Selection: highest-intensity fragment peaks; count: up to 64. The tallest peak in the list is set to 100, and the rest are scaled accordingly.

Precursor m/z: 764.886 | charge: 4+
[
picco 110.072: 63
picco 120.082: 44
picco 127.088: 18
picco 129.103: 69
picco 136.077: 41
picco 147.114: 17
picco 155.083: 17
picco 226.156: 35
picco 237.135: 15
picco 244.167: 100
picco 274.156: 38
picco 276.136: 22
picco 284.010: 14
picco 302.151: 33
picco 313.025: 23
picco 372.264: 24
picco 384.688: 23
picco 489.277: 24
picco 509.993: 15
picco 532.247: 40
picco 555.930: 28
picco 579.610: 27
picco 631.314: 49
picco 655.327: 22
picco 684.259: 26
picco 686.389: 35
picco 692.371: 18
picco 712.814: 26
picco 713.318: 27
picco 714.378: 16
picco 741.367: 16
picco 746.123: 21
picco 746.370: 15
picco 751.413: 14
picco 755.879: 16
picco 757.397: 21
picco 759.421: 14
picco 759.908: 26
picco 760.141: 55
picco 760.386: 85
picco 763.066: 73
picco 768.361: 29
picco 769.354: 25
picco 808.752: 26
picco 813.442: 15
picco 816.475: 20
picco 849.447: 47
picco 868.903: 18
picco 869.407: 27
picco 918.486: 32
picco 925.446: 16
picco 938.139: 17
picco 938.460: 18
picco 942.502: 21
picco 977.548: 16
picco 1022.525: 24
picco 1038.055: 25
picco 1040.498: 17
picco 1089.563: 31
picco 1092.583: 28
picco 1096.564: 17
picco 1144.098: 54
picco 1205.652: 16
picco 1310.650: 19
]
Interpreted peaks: y2 at 244.167 | prec-H2O++++ at 760.386 | y20+++ at 763.066 | y1-H2O at 129.103 | immonium H at 110.072 | y20++ at 1144.098 | y7 at 849.447 | immonium F at 120.082 | immonium Y at 136.077 | y2-H2O at 226.156 | y6 at 686.389 | y9 at 1092.583 | y21+++ at 808.752 | y18++ at 1038.055 | y8++ at 489.277 | y3 at 372.264 | a2 at 276.136 | b24+++ at 938.460 | y18+++ at 692.371 | b18++ at 1040.498 | y1 at 147.114 | y10 at 1205.652 | y8 at 977.548 | internal VH at 237.135 | y13++ at 759.421
Rank 1: (+42.01)-NFTEVHPDYGSHIQALLDKYNAEKPK
Confidence in the match: almost certain
PTMs: acetylation on the N-terminus; Calculated mass: 3055.5039 Da; Intensity explained: 50%; From protein: Catalase (CAT, P04040); Protein positions: 481-506; Precursor neutral mass: 3055.515 Da

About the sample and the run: Material from Homo sapiens was analysed. Peptides were generated by digestion with trypsin. Precursor fragmentation: HCD.